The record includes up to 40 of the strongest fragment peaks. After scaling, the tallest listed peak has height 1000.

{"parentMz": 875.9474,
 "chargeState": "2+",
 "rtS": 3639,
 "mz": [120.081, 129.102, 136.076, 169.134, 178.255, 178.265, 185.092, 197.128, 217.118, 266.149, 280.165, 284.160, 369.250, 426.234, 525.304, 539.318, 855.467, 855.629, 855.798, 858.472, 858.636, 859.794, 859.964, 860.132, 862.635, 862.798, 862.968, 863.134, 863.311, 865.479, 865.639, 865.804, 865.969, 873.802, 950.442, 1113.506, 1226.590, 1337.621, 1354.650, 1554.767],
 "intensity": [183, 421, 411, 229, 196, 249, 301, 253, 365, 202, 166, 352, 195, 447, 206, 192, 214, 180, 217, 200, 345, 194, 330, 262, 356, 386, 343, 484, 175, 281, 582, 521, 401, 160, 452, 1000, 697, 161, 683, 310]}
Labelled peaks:
136.076: imm. Y
169.134: a2
197.128: b2
266.149: b3-H2O
284.160: b3
426.234: PSIQ internal
525.304: b5
539.318: PSIQI internal
950.442: y8
1113.506: y9
1226.590: y10
1337.621: y11-NH3
1354.650: y11
1554.767: y13
Putative peptide: VPSIQIYSSRELEET - 0.90
Mods: none
Chemical formula: C76H123N19O28
Calculated monoisotopic mass: 1749.8785 Da
Intensity explained: 42%
Backbone bonds with an ion: 6 of 14
From protein: CLIP-associating protein 2 (CLASP2, O75122)
Protein's organism: Homo sapiens
Precursor neutral mass: 1749.880 Da
Stretches of unproven order: V1-P2, S8-T15

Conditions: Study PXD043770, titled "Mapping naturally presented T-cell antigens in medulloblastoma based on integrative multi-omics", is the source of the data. Organism: Homo sapiens. Recorded for this sample: material: brain tumor tissue; clinical group: medulloblastoma; extract: HLA class II immunoprecipitation (Tü39 and L243). Note that the peptides were measured with no protease digestion. Data were collected with HCD fragmentation on Orbitrap Fusion Lumos.